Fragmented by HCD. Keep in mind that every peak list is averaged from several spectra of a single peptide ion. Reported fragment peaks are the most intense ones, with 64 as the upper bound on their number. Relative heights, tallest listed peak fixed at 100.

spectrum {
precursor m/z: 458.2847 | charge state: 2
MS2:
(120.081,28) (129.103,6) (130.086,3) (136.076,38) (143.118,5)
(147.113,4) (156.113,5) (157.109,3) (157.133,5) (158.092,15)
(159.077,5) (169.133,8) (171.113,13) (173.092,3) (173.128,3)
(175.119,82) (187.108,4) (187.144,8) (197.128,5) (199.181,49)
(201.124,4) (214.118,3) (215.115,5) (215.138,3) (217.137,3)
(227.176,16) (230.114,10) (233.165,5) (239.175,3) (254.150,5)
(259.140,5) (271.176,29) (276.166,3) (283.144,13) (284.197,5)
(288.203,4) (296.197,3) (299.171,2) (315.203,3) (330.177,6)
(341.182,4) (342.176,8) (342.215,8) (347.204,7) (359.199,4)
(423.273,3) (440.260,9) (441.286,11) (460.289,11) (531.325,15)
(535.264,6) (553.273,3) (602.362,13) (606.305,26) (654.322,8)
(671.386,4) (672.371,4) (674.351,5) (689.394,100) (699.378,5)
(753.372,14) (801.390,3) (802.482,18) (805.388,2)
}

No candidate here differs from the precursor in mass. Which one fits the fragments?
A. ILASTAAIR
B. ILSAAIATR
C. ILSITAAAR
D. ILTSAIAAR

ILSAAIATR, choice B.

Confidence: high
Interpreted peaks: 175.119 = y1, 276.166 = y2, 347.204 = y3, 460.289 = y4, 531.325 = y5, 602.362 = y6, 689.394 = y7, 802.482 = y8, 227.176 = b2, 157.109 = y1-H2O, 158.092 = y1-NH3, 259.140 = y2-NH3, 330.177 = y3-NH3, 671.386 = y7-H2O, 672.371 = y7-NH3, 296.197 = b3-H2O, 199.181 = a2, 159.077 = int SA, 173.092 = int AT, 173.128 = int LS-CO, 201.124 = int LS, 230.114 = int SAA